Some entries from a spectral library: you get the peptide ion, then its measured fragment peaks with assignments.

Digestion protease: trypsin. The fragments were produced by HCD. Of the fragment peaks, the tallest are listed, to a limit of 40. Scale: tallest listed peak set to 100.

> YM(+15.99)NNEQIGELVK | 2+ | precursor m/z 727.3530
129.101 25 y1-H2O
130.086 16 y1-NH3
136.075 88 imm(Y)
147.112 58 y1
175.118 92
178.252 47
181.846 17
228.133 16
230.080 93
243.134 19
244.166 15
246.181 30 y2
247.108 27 b2-CH4SO
258.145 20
271.174 23
277.154 66
311.106 47 b2
330.029 15
359.265 28 y3
414.268 30
434.238 53
440.217 59
545.330 49 y5
555.256 45
658.410 31 y6
679.318 25
709.389 19
710.388 58
718.866 17
719.852 17
786.476 24 y7
817.282 17
899.452 15
915.508 25 y8
916.500 20
1029.552 27 y9
1045.493 23
1109.502 32
1143.599 100 y10
1301.594 23
Confidence in the match: 0.99

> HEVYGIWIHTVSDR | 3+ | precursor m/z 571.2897
110.070 88 imm(H)
159.090 50 imm(W)
175.118 38 y1
178.242 49
178.271 53
194.601 32
201.124 89 internal TV
211.141 35
266.924 39
267.108 60 b2
357.683 84 y6(2+)
366.177 38 b3
449.185 35
507.252 41 y8(2+)
577.291 100 y5
686.363 64
699.346 77 b6
714.351 77 y6
856.507 55
885.440 60 b7
1013.545 51
Confidence in the match: 0.99

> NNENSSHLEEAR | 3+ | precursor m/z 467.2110
110.071 8 imm(H)
129.066 8
129.102 32
143.117 16
147.112 22
175.118 13 y1
178.262 10
184.071 18
197.128 10
212.066 18 b2-NH3
226.083 8
234.144 18
242.150 8
246.155 13 y2
352.189 8
375.195 10 y3
423.203 11
436.254 25
457.260 10
457.774 9
458.726 12
464.725 13 y8(2+)
473.306 19
477.229 16
497.309 8
504.242 19 y4
521.752 15 y9(2+)
577.263 13 y10-H2O(2+)
587.394 8
592.256 33
606.306 8
617.328 22 y5
639.773 12
688.440 15
691.306 9
693.304 100
703.356 21
785.325 8
806.387 10
863.412 18
Confidence in the match: 0.99

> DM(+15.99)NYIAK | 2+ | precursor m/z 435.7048
84.080 38 imm(K-NH3)
86.096 51 imm(L/I)
110.071 14
112.087 13
120.080 19
129.102 77 y1-H2O
130.086 44 y1-NH3
136.075 56 imm(Y)
147.112 94 y1
159.113 18
171.076 32
175.118 59
178.247 16
181.060 20
182.044 64
189.123 16
198.086 14
199.071 35 b2-CH4SO
200.139 16 y2-H2O
207.111 25
218.149 100 y2
246.042 12
249.158 18
250.118 18 internal NY-CO
263.069 29 b2
278.114 26 internal NY
288.203 34
331.234 25 y3
377.112 25 b3
391.196 28 internal NYI
403.706 30 precursor-CH4SO(2+)
419.201 19
427.222 24
453.172 16
494.298 30 y4
512.180 14
566.257 18
585.359 19
591.305 15 y5-NH3
608.340 47 y5
Confidence in the match: 0.99